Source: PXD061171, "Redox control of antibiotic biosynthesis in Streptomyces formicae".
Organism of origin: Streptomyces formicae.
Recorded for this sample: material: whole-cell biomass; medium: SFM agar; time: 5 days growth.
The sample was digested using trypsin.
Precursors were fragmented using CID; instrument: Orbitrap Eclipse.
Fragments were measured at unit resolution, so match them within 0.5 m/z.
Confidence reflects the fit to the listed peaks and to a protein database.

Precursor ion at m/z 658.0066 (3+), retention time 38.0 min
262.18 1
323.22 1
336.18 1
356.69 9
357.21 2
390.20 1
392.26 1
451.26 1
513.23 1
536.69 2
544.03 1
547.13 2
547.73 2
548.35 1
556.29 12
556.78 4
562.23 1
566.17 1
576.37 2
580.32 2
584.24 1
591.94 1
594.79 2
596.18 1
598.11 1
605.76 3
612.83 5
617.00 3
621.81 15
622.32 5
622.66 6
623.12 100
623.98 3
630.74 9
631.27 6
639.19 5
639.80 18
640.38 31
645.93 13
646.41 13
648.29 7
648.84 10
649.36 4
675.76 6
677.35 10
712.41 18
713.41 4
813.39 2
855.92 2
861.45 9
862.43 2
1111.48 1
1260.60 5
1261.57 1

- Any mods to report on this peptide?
  Yes. The peptide carries the following: a TMTpro tag on the N-terminus.

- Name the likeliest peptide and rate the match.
    (+304.21)-SPSTPSPNSTPPQGASR - very strong, 99%

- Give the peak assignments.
  y7 at 712.41 | y13-NH3 2+ or y13-H2O 2+ at 639.80 | b10-H2O 2+ at 621.81 | y11 2+ at 556.29 | b4 at 677.35 | y7 2+ at 356.69 | b10 2+ at 630.74 | b6 at 861.45 | y13 2+ at 648.29 | b10 at 1260.60 | y7 13C at 713.41 | b9 2+ at 580.32 | y8 at 813.39 | b8 2+ at 536.69 | b3 at 576.37 | b6 13C at 862.43 | b10 13C at 1261.57

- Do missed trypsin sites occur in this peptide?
  Zero missed sites.

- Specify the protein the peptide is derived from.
  Probable endonuclease 4 (nfo, A0A291Q676), residues 6 to 22.

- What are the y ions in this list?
  y7, y8, y11 and y13.